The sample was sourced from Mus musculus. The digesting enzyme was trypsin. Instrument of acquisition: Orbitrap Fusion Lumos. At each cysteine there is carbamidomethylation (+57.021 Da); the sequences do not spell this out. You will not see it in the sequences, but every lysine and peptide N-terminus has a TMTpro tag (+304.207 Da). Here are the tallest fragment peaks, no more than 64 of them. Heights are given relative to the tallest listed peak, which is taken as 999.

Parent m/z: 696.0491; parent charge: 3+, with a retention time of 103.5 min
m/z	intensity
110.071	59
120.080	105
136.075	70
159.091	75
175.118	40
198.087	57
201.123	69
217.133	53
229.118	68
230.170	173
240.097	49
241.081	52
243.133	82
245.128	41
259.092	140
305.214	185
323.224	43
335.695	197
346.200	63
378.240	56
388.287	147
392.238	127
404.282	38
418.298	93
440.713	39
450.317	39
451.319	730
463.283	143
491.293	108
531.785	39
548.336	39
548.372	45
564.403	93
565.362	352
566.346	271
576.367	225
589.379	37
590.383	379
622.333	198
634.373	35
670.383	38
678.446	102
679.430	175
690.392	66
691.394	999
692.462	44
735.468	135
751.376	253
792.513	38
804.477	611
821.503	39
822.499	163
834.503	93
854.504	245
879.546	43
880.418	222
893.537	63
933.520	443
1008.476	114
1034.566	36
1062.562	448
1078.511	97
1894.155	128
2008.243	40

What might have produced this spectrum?
SAIDLEEMASGLNK [99%]

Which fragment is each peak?
451.32 y1
565.36 y2
678.45 y3
735.47 y4
822.50 y5
893.54 y6
463.28 b2
576.37 b3
691.39 b4
804.48 b5
933.52 b6
1062.56 b7
548.34 y2-NH3
548.37 a3
1034.57 a7
201.12 ID-CO internal
229.12 ID internal
241.08 EE-H2O internal
243.13 LE internal
259.09 EE internal
305.21 cleaved tag

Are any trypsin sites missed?
Zero.

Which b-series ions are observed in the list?
b2, b3, b4, b5, b6 and b7.